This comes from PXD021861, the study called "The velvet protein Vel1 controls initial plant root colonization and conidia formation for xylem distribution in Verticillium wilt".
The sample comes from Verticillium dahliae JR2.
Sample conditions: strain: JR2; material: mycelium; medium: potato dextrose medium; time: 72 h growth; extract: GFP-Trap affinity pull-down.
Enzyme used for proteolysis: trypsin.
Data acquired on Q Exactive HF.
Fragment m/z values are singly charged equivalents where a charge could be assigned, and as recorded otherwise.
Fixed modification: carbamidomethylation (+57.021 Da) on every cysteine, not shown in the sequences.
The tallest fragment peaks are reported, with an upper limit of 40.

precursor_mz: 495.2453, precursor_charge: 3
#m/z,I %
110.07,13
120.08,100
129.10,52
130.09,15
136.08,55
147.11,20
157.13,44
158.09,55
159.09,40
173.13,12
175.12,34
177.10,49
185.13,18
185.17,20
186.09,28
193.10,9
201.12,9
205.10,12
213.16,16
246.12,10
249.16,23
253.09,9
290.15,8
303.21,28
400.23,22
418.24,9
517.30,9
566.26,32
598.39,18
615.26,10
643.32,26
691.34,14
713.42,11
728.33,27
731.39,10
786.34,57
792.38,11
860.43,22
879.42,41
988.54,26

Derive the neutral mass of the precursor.
The calculation (m/z − 1.00728) × 3 returns 1482.714 Da.

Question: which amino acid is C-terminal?
R (arginine).

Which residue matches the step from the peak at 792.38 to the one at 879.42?
Between the peaks lies a gap of 87.04, matching serine (S), for which the residue mass is 87.03.

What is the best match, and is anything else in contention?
{"ALFSWSTSADDKR": "99%"}

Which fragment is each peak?
120.08 imm(F)
157.13 a2
158.09 y1-17
159.09 imm(W)
175.12 y1
185.13 b2
303.21 y2
400.23 y3-18
418.24 y3
691.34 y6
792.38 y7
879.42 y8

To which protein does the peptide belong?
Cytochrome c oxidase subunit 6B-like protein new16 (BJF96_g6872, A0A2J8CQH6), residues 2 to 14.

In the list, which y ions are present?
y1, y2, y3, y6, y7 and y8.